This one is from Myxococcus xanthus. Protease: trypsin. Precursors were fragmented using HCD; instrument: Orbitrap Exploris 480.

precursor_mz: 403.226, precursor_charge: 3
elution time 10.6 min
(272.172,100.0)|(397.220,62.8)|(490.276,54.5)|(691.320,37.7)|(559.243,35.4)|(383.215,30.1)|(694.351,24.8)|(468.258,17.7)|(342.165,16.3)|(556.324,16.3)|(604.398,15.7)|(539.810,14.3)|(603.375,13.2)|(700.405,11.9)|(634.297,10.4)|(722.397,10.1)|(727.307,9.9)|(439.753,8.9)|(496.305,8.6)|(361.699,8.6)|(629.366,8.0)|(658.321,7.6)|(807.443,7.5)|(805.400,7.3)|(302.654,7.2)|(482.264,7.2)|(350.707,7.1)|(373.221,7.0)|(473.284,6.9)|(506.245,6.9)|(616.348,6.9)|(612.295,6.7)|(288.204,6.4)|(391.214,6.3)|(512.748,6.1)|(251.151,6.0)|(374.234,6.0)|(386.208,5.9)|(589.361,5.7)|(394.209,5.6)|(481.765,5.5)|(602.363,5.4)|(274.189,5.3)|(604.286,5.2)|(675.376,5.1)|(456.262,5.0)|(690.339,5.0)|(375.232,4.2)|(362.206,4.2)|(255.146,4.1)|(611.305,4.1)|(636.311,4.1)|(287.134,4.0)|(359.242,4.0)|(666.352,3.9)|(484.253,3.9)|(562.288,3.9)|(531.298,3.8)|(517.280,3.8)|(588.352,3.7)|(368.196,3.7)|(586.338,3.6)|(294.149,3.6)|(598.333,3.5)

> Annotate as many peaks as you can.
{"y6++": 361.699, "y3": 383.215, "parent-H2O+++": 397.220, "y7++": 439.753, "b4-H2O": 468.258, "b8++": 481.765, "TRPE internal": 484.253, "y8++": 490.276, "y4": 496.305, "b9++": 517.280, "y9-NH3++": 531.298, "y9++": 539.810, "b6-H2O": 694.351, "y6": 722.397, "b7-H2O": 807.443}

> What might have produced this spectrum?
- EVTRPEIHAR, 90%